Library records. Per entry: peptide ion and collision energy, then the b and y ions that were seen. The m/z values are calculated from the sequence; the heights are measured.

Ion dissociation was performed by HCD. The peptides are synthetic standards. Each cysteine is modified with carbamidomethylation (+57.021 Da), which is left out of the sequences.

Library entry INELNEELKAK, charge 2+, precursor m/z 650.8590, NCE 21
147.113:15 [y1]
218.150:28 [y2]
228.134:56 [b2]
346.245:16 [y3]
357.177:67 [b3]
459.329:13 [y4]
470.261:15 [b4]
537.295:43 [y9(2+)]
577.806:4 [b10(2+)]
584.304:8 [b5]
588.372:14 [y5]
594.317:100 [y10(2+)]
713.346:5 [b6]
717.414:20 [y6]
831.457:67 [y7]
842.389:8 [b7]
944.541:48 [y8]
955.473:12 [b8]
1073.584:57 [y9]
1083.568:4 [b9]
1154.605:16 [b10]
1187.627:13 [y10]

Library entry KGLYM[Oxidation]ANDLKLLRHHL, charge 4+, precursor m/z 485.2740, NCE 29
132.102:12 [y1]
136.078:37 [y3(3+)]
186.124:4 [b2]
269.161:26 [y2]
299.208:11 [b3]
305.157:35 [b5(2+)]
338.206:5 [y5(2+)]
340.675:2 [b6(2+)]
343.894:28 [y8(3+)]
382.237:7 [y9(3+)]
394.748:18 [y6(2+)]
406.220:7 [y3]
420.251:10 [y10(3+)]
443.930:5 [y11(3+)]
455.210:3 [b8(2+)]
458.796:43 [y7(2+)]
459.592:2 [b12(3+)]
462.271:100 [b4]
492.942:5 [y12(3+)]
515.338:44 [y8(2+)]
547.296:20 [y13(3+)]
557.312:15 [b14(3+)]
562.321:13 [y4]
572.851:69 [y9(2+)]
584.991:3 [y14(3+)]
602.998:19 [b15(3+)]
603.998:22 [y15(3+)]
629.873:70 [y10(2+)]
665.391:68 [y11(2+)]
675.405:15 [y5]
680.344:11 [b6]
738.909:19 [y12(2+)]
788.489:20 [y6]
820.440:14 [y13(2+)]
909.413:10 [b8]
916.584:7 [y7]

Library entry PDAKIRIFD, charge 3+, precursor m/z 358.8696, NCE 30
134.045:80 [y1]
206.613:5 [b4(2+)]
213.087:60 [b2]
281.113:20 [y2]
284.124:19 [b3]
341.206:100 [b6(2+)]
396.242:19 [y6(2+)]
397.748:13 [b7(2+)]
412.219:6 [b4]
431.761:27 [y7(2+)]
489.274:23 [y8(2+)]
550.298:39 [y4]
663.382:77 [y5]
681.404:8 [b6]
791.477:19 [y6]